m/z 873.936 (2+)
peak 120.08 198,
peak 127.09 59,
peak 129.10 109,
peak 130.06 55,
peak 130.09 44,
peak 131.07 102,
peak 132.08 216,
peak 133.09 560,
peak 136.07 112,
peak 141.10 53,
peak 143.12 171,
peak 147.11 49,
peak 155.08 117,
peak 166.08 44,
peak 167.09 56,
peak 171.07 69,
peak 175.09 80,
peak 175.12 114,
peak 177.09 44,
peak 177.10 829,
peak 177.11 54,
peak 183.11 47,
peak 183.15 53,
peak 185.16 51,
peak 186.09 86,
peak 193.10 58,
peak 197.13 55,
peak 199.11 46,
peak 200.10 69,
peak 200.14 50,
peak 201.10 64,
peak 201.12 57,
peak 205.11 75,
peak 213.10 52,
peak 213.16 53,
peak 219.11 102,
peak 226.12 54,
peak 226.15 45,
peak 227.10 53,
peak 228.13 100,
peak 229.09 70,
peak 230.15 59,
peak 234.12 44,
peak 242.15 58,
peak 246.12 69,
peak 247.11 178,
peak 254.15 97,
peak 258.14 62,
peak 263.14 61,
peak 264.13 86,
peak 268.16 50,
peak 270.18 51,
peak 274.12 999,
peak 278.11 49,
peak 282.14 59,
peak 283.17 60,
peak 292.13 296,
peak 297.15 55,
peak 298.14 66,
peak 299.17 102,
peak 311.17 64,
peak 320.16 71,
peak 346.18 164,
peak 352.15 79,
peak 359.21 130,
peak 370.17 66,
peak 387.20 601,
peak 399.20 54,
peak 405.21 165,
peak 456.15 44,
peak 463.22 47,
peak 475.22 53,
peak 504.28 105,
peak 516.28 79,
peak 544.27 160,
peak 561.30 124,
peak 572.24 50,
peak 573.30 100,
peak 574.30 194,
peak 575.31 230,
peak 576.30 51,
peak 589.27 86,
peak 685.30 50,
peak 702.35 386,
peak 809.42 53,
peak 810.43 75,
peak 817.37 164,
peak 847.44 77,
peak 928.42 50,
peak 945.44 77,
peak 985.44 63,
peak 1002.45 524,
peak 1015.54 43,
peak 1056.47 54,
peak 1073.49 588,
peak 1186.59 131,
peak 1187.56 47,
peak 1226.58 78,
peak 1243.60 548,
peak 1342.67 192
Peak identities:
* 120.08 = F immonium
* 175.12 = y1
* 177.10 = a1
* 183.11 = SL-H2O internal
* 185.16 = LV-CO internal
* 186.09 = GQ internal
* 200.14 = LN-CO internal
* 201.12 = SL internal
* 213.16 = LV internal
* 228.13 = LN internal
* 242.15 = GIA internal
* 264.13 = a2
* 270.18 = LVG internal
* 274.12 = b2-H2O
* 292.13 = b2
* 299.17 = GIAG internal
* 346.18 = y3
* 387.20 = b3-H2O
* 405.21 = b3
* 475.22 = y4
* 504.28 = b4
* 561.30 = b5
* 572.24 = y5-NH3
* 589.27 = y5
* 702.35 = y6
* 817.37 = y7
* 945.44 = y8
* 985.44 = y9-NH3
* 1002.45 = y9
* 1056.47 = y10-NH3
* 1073.49 = y10
* 1226.58 = y12-NH3
* 1243.60 = y12
* 1342.67 = y13
Sequences that fit:
- (cam)-FSLVGIAGQDLNEGNR (prob. 35%)
Measured neutral mass: 1745.857 Da

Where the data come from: Runs compare knockout and wild-type samples across two acquisition batches. The later batch pairs liver and lung samples from individual knockout and wild-type animals; the earlier batch splits samples into H and L groups. Digest: trypsin. Precursors were fragmented using HCD.